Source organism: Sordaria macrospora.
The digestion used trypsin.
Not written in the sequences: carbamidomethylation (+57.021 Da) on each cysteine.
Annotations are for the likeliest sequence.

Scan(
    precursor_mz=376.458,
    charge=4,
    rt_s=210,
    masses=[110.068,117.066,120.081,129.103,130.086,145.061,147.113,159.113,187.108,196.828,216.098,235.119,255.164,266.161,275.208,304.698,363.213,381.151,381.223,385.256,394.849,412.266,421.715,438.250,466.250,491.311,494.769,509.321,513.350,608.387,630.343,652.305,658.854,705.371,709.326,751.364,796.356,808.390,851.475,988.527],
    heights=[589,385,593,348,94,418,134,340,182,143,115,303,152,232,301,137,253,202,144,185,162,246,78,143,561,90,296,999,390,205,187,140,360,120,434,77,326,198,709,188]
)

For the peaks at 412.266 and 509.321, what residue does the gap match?
The spacing comes out at 97.055. That corresponds to proline (P), residue mass 97.053.

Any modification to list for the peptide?
Modifications to report: none.

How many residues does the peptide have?
Peptide length = 15 residues.

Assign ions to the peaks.
147.113	y1+
275.208	y2+
412.266	y3+
509.321	y4+
255.164	y4++
608.387	y5+
304.698	y5++
851.475	y8+
988.527	y9+
494.769	y9++
630.343	y12++
658.854	y13++
187.108	b2+
129.103	y1-H2O+
130.086	y1-NH3+
491.311	y4-H2O+
159.113	a2+
117.066	int. SG-CO
145.061	int. SG
216.098	int. GGT
235.119	int. PH
266.161	int. HK
363.213	int. PHK
381.151	int. HGAD
110.068	imm. H

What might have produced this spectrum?
VSGGTLHGADVPHKK [0.99]

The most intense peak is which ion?
It is y4+ at m/z 509.321: the last 4 residues (PHKK), charge 1+.

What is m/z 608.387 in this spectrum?
Assignment for m/z 608.387: y5+, i.e. the last 5 residues (VPHKK), charge 1+.